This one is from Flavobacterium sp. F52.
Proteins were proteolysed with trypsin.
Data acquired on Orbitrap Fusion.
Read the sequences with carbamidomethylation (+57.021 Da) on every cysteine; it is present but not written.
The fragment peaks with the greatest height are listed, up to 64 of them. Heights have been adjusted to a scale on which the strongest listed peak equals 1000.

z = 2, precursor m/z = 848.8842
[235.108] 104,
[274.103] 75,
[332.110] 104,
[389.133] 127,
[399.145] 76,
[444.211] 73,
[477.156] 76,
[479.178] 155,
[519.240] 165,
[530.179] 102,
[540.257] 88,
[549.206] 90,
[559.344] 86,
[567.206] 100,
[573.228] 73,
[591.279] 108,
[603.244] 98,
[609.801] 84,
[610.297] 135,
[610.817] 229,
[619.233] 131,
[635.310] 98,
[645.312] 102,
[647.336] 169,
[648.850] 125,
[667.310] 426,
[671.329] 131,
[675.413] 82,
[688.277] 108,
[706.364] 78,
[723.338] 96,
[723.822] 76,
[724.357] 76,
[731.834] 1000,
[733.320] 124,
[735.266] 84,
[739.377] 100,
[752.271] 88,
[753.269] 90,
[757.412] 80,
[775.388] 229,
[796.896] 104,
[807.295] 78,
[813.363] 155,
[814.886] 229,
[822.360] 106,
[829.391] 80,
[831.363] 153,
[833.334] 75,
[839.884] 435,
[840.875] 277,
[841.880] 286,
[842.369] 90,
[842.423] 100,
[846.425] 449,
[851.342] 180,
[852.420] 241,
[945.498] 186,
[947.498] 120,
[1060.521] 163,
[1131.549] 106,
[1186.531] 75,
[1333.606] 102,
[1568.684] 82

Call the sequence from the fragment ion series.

The 2+ precursor ion, m/z 848.8842, has neutral mass 1695.754 Da.

y series (read from the C-terminus; start 19.018, water plus a proton):
y(n) 519.240: +500.222 = an unresolved gap
y(n) 647.336: +128.096 = K
y(n) 775.388: +128.052 = Q
y(n) 846.425: +71.037 = A
y(n) 945.498: +99.073 = V
y(n) 1060.521: +115.023 = D
y(n) 1131.549: +71.028 = A
y(n) 1333.606: +202.057 = a gap consistent with D + S
The gap from the last y ion to the whole peptide (MH+) is 363.16, which corresponds to an unresolved gap

Series: b; read from: N-terminus; start: a proton (1.007):
b2 235.108: +234.101 = a gap consistent with A + Y, or F + S, or H + P
b4 479.178: +244.070 = a gap consistent with D + E, or M(+15.99) + P
b(n) 752.271: +273.093 = a gap consistent with S + W
b(n) 851.342: +99.071 = V

The complement of y 1333.606 lies 129.05 from b 235.108: E
The complement of y 1333.606 lies 115.02 from b 479.178: D
The complement of y 1131.549 lies 87.04 from b 479.178: S

Partial sequence: <gap 234.101>EDSADVAQK<gap 500.222>.

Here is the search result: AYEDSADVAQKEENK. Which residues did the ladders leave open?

Gap 234.101 -> AY (234.100)
Gap 500.222 -> EENK (500.223)
The whole peptide comes to 1695.759 Da, against 1695.754 measured.

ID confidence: firm, 99%
Peak labels: y4 519.24, y5 647.34, y6 775.39, y7 846.43, y8 945.50, y9 1060.52, y10 1131.55, y11(2+) 609.80, y12 1333.61, y12(2+) 667.31, y13(2+) 731.83, y14(2+) 813.36, b2 235.11, b4 479.18, b7 752.27, b8 851.34, y7-17 829.39, b6-18 619.23, b8-18 833.33, parent-18(2+) 839.88, int(DSA) 274.10, int(EDS) 332.11